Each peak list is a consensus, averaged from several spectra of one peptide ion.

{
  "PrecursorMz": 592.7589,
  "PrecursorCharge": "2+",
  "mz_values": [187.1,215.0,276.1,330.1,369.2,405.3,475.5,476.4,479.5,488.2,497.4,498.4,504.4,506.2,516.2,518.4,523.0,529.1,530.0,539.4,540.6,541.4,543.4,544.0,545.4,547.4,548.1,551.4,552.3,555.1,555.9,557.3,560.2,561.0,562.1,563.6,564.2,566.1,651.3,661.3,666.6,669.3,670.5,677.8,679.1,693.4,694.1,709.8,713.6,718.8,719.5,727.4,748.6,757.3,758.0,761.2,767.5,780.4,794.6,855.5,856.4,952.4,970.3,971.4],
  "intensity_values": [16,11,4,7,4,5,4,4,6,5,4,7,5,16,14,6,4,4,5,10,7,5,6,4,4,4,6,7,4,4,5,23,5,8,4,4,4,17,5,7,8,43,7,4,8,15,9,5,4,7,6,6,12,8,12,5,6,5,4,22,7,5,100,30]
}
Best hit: DVDWYTEEK (secure)
Modifications: none
Elemental formula: C53H73N11O20
Monoisotopic mass: 1183.5033 Da
Matched intensity: 48%
Protein: Ribosome biogenesis protein bms1 (bms1, O94653)
Residues: 684-692
Taxon: Schizosaccharomyces pombe
Order taken from the database: D1-V2, E8-K9
Marked peaks:
187.1 → a2
215.0 → b2
276.1 → y2
330.1 → b3
405.3 → y3
506.2 → y4
516.2 → b4
661.3 → b5-H2O
669.3 → y5
780.4 → b6
855.5 → y6
856.4 → y6 M+1
952.4 → y7-H2O
970.3 → y7
971.4 → y7 M+1

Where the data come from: Organism: Schizosaccharomyces pombe. For these spectra the fragmentation method was CID. Expect fragment mass errors of up to 0.5 m/z.